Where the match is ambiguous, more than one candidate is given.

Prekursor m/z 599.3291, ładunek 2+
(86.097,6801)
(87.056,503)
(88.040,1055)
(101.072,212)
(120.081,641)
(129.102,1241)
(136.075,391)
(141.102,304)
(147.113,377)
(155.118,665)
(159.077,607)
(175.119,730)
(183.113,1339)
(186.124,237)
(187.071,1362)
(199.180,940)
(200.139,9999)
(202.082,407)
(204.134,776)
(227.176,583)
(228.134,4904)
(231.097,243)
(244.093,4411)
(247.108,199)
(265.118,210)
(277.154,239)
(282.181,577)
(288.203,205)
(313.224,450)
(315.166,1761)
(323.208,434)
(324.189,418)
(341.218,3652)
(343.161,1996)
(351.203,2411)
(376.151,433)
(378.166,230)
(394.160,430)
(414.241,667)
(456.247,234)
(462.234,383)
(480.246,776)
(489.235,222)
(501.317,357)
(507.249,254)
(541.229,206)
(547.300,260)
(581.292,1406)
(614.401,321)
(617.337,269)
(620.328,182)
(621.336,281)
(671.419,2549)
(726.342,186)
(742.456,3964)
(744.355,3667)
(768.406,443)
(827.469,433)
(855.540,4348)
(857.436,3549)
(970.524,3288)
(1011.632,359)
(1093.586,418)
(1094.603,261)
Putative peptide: NLLIYTEFGK
Match confidence: 0.99
PTMs: none; Chemical formula: C57H88N12O16; Calculated mass: 1196.6441 Da; Share of listed intensity explained: 61%; Bonds covered: 8 of 9; Protein match: Homogentisate 1,2-dioxygenase (HGD, Q93099); Residues: 162-171; Neutral mass: 1196.644 Da
Assigned peaks:
y1	147.113
y2	204.134
y3	351.203
y4	480.246
y5	581.292
y6	744.355
y7	857.436
y8	970.524
b2	228.134
b3	341.218
y1-18	129.102
y2-18	186.124
y4-18	462.234
y6-18	726.342
b3-18	323.208
b3-17	324.189
a1	87.056
a2	200.139
a3	313.224
int(LL-28)	199.180
int(LL)	227.176
int(TE)	231.097
int(YT-18)	247.108
int(YT)	265.118
int(IY)	277.154
int(YTE-18)	376.151
int(TEF)	378.166
int(YTE)	394.160
int(YTEF)	541.229
immonium L/I	86.097
immonium F	120.081
immonium Y	136.075

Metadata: The analysed material came from Homo sapiens. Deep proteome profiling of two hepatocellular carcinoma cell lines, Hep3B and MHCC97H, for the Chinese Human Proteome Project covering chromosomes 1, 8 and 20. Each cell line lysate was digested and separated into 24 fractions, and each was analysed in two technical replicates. Experimental condition: run type: fraction series; strain: Hep3B; material: cells; health: hepatocellular carcinoma; method: Q Exactive, data-dependent LC-MS/MS; fraction: fraction 12. Acquired with HCD fragmentation.